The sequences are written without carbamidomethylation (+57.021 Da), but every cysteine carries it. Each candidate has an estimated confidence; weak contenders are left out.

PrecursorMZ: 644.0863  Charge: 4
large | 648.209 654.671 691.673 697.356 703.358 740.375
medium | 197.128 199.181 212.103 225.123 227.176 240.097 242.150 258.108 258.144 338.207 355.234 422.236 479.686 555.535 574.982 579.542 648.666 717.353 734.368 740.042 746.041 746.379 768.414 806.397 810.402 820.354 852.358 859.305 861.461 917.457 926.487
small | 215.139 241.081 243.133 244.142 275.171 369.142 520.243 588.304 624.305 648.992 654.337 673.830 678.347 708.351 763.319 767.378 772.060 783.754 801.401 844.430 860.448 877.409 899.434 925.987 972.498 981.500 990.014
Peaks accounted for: 703.358 is y17^3+ | 197.128 is a2 | 861.461 is y14^2+ | 338.207 is b3 | 746.379 is y18^3+ M+1 | 225.123 is b2 | 768.414 is y12^2+ | 355.234 is int(LLQ) | 926.487 is y15^2+ M+1 | 746.041 is y18^3+ | 258.144 is y2-NH3 | 422.236 is y3 | 275.171 is y2 | 925.987 is y15^2+ | 981.500 is y16-NH3^2+ | 990.014 is y16^2+
Proposed peptides: {"(pyro)-QLLQEQESVKQAHLRNEHFQK": "90%"}
Molecular formula: C112H177N35O35; Theoretical neutral mass: 2572.3146 Da; Precursor mass error: +0.6 ppm; Bond coverage: 9 of 20; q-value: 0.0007; Measured neutral mass: 2572.316 Da

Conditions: Proteins were proteolysed with trypsin. Acquired on Q Exactive.